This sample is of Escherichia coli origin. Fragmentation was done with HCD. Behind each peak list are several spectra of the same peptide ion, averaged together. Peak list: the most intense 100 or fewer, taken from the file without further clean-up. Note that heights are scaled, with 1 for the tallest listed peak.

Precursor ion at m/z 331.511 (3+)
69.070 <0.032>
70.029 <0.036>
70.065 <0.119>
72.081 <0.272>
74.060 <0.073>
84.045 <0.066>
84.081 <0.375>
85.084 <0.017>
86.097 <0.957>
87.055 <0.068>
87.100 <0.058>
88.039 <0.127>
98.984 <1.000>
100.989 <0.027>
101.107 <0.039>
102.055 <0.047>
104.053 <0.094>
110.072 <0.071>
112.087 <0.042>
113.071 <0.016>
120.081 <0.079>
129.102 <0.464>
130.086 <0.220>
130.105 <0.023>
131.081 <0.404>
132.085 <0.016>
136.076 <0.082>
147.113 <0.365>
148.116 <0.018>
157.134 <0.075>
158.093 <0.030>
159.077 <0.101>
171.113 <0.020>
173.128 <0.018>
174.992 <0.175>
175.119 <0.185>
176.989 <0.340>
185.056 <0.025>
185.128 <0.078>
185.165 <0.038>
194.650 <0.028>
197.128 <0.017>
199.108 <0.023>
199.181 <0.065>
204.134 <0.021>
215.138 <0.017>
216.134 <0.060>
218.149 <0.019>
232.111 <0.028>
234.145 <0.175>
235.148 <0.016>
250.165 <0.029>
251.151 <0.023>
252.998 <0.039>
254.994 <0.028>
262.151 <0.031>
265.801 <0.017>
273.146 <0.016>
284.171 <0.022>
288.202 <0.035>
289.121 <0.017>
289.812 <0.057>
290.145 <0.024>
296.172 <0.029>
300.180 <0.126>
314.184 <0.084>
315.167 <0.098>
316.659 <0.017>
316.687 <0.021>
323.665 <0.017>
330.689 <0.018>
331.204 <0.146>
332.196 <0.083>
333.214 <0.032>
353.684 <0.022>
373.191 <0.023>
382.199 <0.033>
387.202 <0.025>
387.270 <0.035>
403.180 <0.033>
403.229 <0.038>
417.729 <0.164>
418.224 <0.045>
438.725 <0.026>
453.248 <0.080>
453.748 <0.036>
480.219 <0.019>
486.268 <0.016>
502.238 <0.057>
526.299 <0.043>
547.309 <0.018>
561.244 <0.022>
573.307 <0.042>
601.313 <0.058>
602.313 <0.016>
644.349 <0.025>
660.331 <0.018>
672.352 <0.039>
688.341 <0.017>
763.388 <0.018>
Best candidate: SAMRDVVSK
How sure: firm
Could also be: -
Theoretical neutral mass: 991.5121 Da | Matched intensity: 39% | Cleavages seen: 7 of 8 | Protein match: D-tagatose-1,6-bisphosphate aldolase subunit GatY (gatY, P0C8J6) | Organism: Escherichia coli | Order not fixed by the main ion series: M3-R4
Ions assigned: 72.081 is imm V | 74.060 is y1++ | 84.081 is imm K-NH3 | 85.084 is imm K-NH3 13C | 88.039 is imm D | 101.107 is imm K | 104.053 is imm M | 112.087 is imm R-NH3 | 129.102 is y1-H2O | 130.086 is y1-NH3 | 130.105 is y1-H2O 13C | 131.081 is a2 | 132.085 is a2 13C | 147.113 is y1 | 148.116 is y1 13C | 159.077 is b2 | 216.134 is y2-H2O | 234.145 is y2 | 235.148 is y2 13C | 333.214 is y3 | 403.180 is internal-MRD | 417.729 is y7++ | 418.224 is y7++ 13C | 453.248 is y8++ | 453.748 is y8++ 13C | 502.238 is internal-MRDV | 547.309 is y5 | 561.244 is b5